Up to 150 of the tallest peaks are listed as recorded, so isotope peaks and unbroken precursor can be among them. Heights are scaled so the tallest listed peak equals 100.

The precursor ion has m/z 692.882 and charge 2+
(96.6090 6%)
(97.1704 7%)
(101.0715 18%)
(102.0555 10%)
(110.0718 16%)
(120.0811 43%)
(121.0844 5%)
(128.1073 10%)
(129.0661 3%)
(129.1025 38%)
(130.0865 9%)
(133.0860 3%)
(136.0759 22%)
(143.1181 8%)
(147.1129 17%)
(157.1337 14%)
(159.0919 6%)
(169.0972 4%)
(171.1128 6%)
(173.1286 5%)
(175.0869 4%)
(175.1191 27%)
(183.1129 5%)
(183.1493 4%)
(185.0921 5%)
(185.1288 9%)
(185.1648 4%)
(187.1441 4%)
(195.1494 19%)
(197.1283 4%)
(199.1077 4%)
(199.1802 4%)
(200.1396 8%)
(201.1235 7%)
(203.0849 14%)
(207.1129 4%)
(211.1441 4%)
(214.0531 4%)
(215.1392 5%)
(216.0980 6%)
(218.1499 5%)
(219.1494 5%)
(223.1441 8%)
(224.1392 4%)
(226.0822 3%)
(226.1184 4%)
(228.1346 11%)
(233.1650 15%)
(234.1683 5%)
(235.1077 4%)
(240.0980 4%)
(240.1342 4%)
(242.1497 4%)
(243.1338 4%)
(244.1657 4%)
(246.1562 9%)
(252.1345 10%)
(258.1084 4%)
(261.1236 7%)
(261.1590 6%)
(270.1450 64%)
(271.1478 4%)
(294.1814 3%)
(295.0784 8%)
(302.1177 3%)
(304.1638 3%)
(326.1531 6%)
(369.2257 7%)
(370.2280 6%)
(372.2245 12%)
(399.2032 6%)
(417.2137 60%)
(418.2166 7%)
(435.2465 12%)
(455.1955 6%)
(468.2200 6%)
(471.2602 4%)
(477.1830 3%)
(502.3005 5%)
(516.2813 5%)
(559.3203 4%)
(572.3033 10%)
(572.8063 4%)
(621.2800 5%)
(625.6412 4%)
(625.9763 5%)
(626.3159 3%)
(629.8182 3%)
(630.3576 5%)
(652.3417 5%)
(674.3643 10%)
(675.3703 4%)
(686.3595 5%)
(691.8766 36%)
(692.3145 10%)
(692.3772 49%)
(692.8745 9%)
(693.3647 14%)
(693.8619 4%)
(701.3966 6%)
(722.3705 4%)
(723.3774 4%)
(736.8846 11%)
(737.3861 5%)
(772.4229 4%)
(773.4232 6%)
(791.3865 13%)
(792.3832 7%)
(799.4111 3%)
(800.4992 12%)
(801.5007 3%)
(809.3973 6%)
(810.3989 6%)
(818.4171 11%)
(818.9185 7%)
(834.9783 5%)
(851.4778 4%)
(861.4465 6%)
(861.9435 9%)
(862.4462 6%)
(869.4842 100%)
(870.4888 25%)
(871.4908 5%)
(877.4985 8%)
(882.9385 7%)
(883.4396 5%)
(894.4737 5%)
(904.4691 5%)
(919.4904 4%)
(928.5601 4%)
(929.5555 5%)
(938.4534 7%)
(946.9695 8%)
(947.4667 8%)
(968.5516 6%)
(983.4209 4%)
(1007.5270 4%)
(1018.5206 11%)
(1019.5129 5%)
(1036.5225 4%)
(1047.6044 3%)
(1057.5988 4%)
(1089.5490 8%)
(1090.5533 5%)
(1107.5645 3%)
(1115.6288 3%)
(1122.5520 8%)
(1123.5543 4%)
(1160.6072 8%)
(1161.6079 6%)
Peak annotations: [(147.1129, "y(1)"), (218.1499, "y(2)"), (502.3005, "y(6)"), (559.3203, "y(7)"), (630.3576, "y(8)"), (701.3966, "y(9)"), (869.4842, "y(11)"), (435.2465, "y(11)^2"), (968.5516, "y(12)"), (1115.6288, "y(13)"), (270.1450, "b(2)"), (417.2137, "b(3)"), (516.2813, "b(4)"), (129.1025, "y(1)-H2O"), (130.0865, "y(1)-NH3"), (200.1396, "y(2)-H2O"), (201.1235, "y(2)-NH3"), (252.1345, "b(2)-H2O"), (399.2032, "b(3)-H2O"), (128.1073, "a(1)"), (242.1497, "a(2)"), (228.1346, "AGV internal"), (240.1342, "PAA internal"), (120.0811, "imm F"), (121.0844, "imm F M+1"), (271.1478, "b(2) M+1"), (418.2166, "b(3) M+1"), (870.4888, "y(11) M+1"), (871.4908, "y(11) M+2")]
ID: [Acetyl]-INFVPAAAGGAGVAK (prob. 85%)
PTMs: acetylation on the N-terminus; Formula: C63H101N17O18; Calculated mass: 1383.7510 Da; Cleavages seen: 9 of 14; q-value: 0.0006; Protein: Zinc-finger protein at 72D, isoform B (Zn72D, Q86BI3); Order not shown by the fragments: I1-N2, P5-A6, G10-V13

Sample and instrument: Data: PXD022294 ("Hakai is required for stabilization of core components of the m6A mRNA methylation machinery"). The biological source of the sample is Drosophila melanogaster. Experimental condition: strain: S2R+; material: cells; genotype: control knockdown (lacZ dsRNA). Cleaved with trypsin. Measured on Q Exactive Plus (HCD).